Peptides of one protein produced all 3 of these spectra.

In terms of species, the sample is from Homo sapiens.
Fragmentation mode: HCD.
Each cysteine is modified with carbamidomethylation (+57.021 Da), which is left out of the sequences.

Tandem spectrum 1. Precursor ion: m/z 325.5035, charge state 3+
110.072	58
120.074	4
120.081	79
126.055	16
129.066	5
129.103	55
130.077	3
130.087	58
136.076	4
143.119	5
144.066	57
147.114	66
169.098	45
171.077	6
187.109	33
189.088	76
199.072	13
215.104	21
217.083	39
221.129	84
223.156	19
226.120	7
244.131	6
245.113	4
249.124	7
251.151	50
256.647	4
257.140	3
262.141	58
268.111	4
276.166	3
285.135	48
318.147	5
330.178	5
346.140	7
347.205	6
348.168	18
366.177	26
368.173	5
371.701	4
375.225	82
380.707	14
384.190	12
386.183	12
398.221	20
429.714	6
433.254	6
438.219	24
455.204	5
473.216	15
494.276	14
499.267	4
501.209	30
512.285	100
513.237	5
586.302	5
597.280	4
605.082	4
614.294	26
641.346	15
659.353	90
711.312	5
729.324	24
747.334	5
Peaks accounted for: 147.11 -> y1+ +K, 262.14 -> y2+ +D, 375.23 -> y3+ +L, 512.29 -> y4+ +H, 256.65 -> y4++, 659.35 -> y5+ +F, 330.18 -> y5++, 380.71 -> y6++ +T, 438.22 -> y7++ +D, 215.10 -> b2+ +VD, 129.10 -> y1-H2O+, 130.09 -> y1-NH3+, 244.13 -> y2-H2O+, 245.11 -> y2-NH3+, 494.28 -> y4-H2O+, 641.35 -> y5-H2O+, 371.70 -> y6-H2O++, 187.11 -> a2+, 189.09 -> DT-CO internal, 199.07 -> DT-H2O internal, 217.08 -> DT internal, 221.13 -> TF-CO internal, 223.16 -> HL-CO internal, 249.12 -> TF internal, 251.15 -> HL internal, 257.14 -> FH-CO internal, 285.14 -> FH internal, 366.18 -> HLD internal, 368.17 -> TFH-H2O internal, 386.18 -> TFH internal, 398.22 -> FHL internal, 499.27 -> TFHL internal, 501.21 -> DTFH internal, 110.07 -> immonium H, 120.08 -> immonium F
Putative peptide: VDTFHLDK (confidence 99%)

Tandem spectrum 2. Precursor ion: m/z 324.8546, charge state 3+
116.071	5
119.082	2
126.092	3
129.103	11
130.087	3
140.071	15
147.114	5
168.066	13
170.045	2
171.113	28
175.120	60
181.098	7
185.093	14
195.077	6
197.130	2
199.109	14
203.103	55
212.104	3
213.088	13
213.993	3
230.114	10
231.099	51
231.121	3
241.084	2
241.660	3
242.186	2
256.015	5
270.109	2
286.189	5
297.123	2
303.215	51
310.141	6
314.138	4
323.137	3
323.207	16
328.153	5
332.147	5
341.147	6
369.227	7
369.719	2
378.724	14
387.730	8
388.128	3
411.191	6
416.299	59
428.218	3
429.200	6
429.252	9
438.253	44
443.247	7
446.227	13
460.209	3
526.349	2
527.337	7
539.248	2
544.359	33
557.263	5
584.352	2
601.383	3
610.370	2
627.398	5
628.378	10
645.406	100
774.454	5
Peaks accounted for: 175.12 -> y1+ +R, 303.22 -> y2+ +K, 416.30 -> y3+ +I, 544.36 -> y4+ +Q, 645.41 -> y5+ +T, 323.21 -> y5++, 774.45 -> y6+ +E, 387.73 -> y6++, 438.25 -> y7++ +T, 199.11 -> b2+ +PT, 328.15 -> b3+ +E, 429.20 -> b4+ +T, 557.26 -> b5+ +Q, 286.19 -> y2-NH3+, 526.35 -> y4-H2O+, 527.34 -> y4-NH3+, 627.40 -> y5-H2O+, 628.38 -> y5-NH3+, 378.72 -> y6-H2O++, 429.25 -> y7-H2O++, 181.10 -> b2-H2O+, 310.14 -> b3-H2O+, 411.19 -> b4-H2O+, 539.25 -> b5-H2O+, 171.11 -> a2+, 203.10 -> TE-CO internal, 212.10 -> TQ-H2O internal, 213.09 -> TE-H2O internal, 230.11 -> TQ internal, 231.10 -> TE internal, 242.19 -> IK internal, 314.14 -> TET-H2O internal, 332.15 -> TET internal, 460.21 -> TETQ internal
Putative peptide: PTETQIKR (confidence 99%)

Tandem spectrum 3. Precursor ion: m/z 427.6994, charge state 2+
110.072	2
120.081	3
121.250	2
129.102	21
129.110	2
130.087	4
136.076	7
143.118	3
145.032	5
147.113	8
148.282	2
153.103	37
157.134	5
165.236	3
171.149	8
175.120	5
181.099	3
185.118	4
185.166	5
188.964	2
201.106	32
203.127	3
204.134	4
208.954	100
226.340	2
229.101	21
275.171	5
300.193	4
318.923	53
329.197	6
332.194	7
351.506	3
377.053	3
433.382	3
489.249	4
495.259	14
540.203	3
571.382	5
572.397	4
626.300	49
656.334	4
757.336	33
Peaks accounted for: 147.11 -> y1+ +K, 204.13 -> y2+ +G, 275.17 -> y3+ +A, 332.19 -> y4+ +G, 495.26 -> y5+ +Y, 626.30 -> y6+ +M, 757.34 -> y7+ +M, 229.10 -> b2+ +PM, 129.10 -> y1-H2O+, 130.09 -> y1-NH3+, 201.11 -> a2+, 136.08 -> immonium Y
Putative peptide: PMMYGAGK (confidence 99%)

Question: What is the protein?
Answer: Protein Z-dependent protease inhibitor (SERPINA10, Q9UK55).

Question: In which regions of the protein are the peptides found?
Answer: PTETQIKR (119-126), VDTFHLDK (253-260), PMMYGAGK (267-274).

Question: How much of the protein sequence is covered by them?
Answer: The peptides cover 24 of the 444 residues, i.e. 5%.